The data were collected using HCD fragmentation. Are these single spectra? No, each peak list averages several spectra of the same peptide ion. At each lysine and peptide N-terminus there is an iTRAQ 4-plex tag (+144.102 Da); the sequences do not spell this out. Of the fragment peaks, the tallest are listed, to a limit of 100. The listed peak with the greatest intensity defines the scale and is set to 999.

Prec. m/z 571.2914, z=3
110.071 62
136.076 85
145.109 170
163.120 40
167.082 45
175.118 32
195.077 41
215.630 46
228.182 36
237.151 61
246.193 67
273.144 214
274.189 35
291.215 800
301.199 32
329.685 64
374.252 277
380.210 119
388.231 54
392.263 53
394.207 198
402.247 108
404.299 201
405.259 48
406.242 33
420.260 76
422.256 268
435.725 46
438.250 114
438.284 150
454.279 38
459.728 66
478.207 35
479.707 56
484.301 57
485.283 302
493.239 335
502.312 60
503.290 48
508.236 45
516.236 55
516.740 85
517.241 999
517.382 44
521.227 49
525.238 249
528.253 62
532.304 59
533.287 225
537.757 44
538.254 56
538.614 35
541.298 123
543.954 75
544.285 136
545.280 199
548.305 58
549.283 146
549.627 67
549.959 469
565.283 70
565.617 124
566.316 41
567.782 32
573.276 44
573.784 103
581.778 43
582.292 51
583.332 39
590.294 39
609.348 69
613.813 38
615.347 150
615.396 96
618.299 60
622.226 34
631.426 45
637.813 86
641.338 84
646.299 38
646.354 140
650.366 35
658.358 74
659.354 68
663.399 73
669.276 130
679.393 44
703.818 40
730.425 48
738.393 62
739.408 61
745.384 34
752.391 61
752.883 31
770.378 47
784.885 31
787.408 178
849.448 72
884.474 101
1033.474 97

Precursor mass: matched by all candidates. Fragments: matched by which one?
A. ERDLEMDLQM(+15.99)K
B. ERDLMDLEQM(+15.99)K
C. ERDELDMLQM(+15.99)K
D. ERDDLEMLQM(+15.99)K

A fits best. Ion matches (b and y): 15 for A, 10 for B, 13 for C and 11 for D.

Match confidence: fairly confident
Interpreted peaks:
517.241	b7 2+
291.215	y1
549.959	precursor-CH4SO 3+
374.252	y2-CH4SO
273.144	b3 2+
545.280	b3
394.207	b5 2+
787.408	b5
145.109	cleaved tag
549.283	y3-NH3
565.617	precursor-NH3 3+
438.250	y2
573.784	b8 2+
1033.474	b7
615.396	y4-CH4SO
637.813	b9 2+
641.338	b4-NH3
658.358	b4
565.283	precursor-H2O 3+
459.728	b6 2+
329.685	b4 2+
528.253	b3-NH3
502.312	y3-CH4SO
548.305	y3-H2O
730.425	y5-CH4SO
770.378	b5-NH3
215.630	b2 2+
508.236	b7-H2O 2+
679.393	y4
274.189	y1-NH3